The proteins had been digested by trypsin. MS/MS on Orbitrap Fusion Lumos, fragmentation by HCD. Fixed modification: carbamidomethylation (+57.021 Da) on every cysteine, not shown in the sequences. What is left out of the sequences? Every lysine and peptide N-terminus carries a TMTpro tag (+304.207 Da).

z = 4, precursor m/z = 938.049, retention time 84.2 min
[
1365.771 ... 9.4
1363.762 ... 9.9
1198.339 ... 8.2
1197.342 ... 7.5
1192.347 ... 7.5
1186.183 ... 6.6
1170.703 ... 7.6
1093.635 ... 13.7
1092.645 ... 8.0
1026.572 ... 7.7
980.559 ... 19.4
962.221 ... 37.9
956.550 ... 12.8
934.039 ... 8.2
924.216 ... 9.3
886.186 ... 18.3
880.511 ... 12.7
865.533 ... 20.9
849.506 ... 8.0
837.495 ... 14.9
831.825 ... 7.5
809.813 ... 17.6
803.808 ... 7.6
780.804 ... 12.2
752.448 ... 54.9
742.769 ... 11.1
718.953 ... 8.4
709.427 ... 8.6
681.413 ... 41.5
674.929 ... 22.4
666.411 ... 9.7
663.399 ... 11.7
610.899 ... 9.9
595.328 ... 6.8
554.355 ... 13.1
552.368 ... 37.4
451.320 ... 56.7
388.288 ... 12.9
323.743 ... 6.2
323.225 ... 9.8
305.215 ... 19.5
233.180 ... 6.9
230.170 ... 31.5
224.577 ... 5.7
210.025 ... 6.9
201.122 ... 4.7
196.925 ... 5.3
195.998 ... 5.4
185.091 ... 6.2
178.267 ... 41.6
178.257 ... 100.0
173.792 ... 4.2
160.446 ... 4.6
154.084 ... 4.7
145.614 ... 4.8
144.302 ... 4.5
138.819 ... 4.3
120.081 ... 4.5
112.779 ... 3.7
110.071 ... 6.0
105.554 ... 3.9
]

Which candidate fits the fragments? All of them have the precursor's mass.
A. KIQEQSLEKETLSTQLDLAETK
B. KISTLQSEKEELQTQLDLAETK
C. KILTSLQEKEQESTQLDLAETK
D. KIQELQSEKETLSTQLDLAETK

Candidate D: KIQELQSEKETLSTQLDLAETK. Matched b and y ions by option: 15 for A, 10 for B, 12 for C and 17 for D.

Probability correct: 0.99
Identified fragments: 201.12 [LS internal] | 305.22 [intact tag] | 451.32 [y1+] | 552.37 [y2+] | 554.36 [b4++] | 610.90 [b5++] | 663.40 [y3-H2O+] | 666.41 [b9+++] | 674.93 [b6++] | 681.41 [y3+] | 709.43 [b10+++] | 752.45 [y4+] | 780.80 [b12+++] | 809.81 [b13+++] | 865.53 [y5+] | 886.19 [b15+++] | 962.22 [b17+++] | 980.56 [y6+] | 1093.64 [y7+] | 1170.70 [b12++]